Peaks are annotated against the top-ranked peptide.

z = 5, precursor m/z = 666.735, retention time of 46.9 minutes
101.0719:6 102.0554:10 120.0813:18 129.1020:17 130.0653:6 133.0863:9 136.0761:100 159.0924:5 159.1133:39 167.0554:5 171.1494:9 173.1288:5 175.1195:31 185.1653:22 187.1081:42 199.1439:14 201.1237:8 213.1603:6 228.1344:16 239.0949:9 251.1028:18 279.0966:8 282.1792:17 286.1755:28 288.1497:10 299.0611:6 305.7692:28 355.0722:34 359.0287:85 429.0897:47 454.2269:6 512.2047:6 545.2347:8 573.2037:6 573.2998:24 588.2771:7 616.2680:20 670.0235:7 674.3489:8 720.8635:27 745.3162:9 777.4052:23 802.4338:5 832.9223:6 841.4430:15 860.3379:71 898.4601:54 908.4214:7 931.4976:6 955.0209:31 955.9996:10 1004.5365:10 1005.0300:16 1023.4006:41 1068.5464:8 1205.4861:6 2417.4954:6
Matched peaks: immonium Q 101.07, immonium E 102.06, immonium Y 136.08, int(SV-CO) 159.11, int(VV-CO) 171.15, int(LS-CO) 173.13, y1 175.12, int(VL-CO) 185.17, int(SV) 187.11, int(VV) 199.14, int(LS) 201.12, int(VL) 213.16, int(LN) 228.13, int(DY-CO) 251.10, int(DY) 279.10, int(SVV) 286.18, b2 288.15, b8 2+ 512.20, b4 545.23, y5 573.30, a5 588.28, b5 616.27, y17 3+ 670.02, y6 674.35, y12 2+ 720.86, b6 745.32, y13 2+ 777.41, y7 802.43, y14-NH3 2+ 832.92, y14 2+ 841.44, b7 860.34, y15 2+ 898.46, y8 931.50, y17 2+ 1004.54, y17 2+ isotope 1005.03, b8 1023.40, y9 1068.55
Likeliest peptide: RMPC[Carbamidomethyl]AEDYLSVVLNQLC[Carbamidomethyl]VLHEKTPVSDR
Chance of being right: 0.99
Share of listed intensity explained: 67%
Bond coverage: 17 of 27
Precursor neutral mass: 3328.639 Da

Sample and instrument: Sample organism: Homo sapiens. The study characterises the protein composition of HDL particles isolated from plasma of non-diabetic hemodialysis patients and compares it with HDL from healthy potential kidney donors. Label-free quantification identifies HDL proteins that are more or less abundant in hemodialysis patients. Digestion: trypsin. The instrument used was Q Exactive.